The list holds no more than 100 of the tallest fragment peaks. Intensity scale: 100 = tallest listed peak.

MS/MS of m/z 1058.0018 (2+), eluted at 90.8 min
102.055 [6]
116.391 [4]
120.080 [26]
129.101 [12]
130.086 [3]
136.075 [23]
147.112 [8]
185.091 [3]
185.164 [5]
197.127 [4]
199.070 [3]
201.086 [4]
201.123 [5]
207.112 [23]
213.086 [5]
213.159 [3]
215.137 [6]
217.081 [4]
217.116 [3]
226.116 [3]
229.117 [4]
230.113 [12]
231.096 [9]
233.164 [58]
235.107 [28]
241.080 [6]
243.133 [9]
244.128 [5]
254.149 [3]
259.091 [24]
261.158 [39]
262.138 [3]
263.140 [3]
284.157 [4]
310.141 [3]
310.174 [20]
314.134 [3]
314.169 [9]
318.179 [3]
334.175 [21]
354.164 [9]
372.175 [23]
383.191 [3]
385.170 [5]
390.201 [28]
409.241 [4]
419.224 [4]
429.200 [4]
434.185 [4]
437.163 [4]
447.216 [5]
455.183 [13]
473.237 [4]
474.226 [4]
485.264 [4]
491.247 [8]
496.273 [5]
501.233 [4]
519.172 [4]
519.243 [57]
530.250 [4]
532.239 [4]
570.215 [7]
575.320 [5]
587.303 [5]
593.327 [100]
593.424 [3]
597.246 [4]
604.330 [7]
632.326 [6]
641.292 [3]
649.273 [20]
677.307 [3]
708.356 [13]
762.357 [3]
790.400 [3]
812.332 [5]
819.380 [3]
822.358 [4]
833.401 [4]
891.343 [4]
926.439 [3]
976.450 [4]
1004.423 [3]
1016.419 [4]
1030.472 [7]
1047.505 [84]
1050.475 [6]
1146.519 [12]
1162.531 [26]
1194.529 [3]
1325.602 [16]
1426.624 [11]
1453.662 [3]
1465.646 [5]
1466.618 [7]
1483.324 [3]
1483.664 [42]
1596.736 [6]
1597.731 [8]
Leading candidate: FIEEIGTYDPNQDPSVYK
Conf.: 99%
Modified residues: none; Molecular formula: C96H139N21O33; Monoisotopic mass: 2113.9844 Da; Mass error: +2.2 ppm; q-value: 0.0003; Species: Blautia producta; Neutral mass: 2113.989 Da
Peak annotations: {"147.112": "y1", "310.174": "y2", "409.241": "y3", "496.273": "y4", "593.327": "y5", "708.356": "y6", "1047.505": "y9", "1162.531": "y10", "1325.602": "y11", "1483.664": "y13", "1596.736": "y14", "261.158": "b2", "390.201": "b3", "519.243": "b4", "632.326": "b5", "790.400": "b7", "129.101": "y1-18", "130.086": "y1-17", "575.320": "y5-18", "819.380": "y7-17", "1030.472": "y9-17", "1465.646": "y13-18", "501.233": "b4-18", "1050.475": "b9-18", "233.164": "a2", "491.247": "a4", "604.330": "a5", "185.091": "PS internal", "213.086": "DP internal", "215.137": "IE-28 internal", "231.096": "EE-28 internal", "241.080": "EE-18 internal", "243.133": "IE internal", "259.091": "EE internal", "263.140": "VY internal", "284.157": "PSV internal", "354.164": "IEE-18 internal", "372.175": "IEE internal", "437.163": "GTYD internal", "455.183": "DPNQ internal", "102.055": "immonium E", "120.080": "immonium F", "136.075": "immonium Y", "1597.731": "y14 isotope"}

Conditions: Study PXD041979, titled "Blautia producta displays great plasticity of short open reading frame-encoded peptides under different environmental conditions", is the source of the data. The sample under study is from Blautia producta ATCC 27340 = DSM 2950. Cells were lysed by freeze-thaw in guanidine buffer. Large proteins were depleted by ACN precipitation with NaCl/TFA (acidic) or TEAB (basic). Samples were trypsin-digested for bottom-up C18 nanoLC-MS/MS (Q Exactive Plus, DDA HCD) or run intact by top-down C4 LC-FAIMS-MS/MS (Orbitrap Fusion Lumos). The proteins underwent trypsin digestion. Precursor fragmentation: HCD.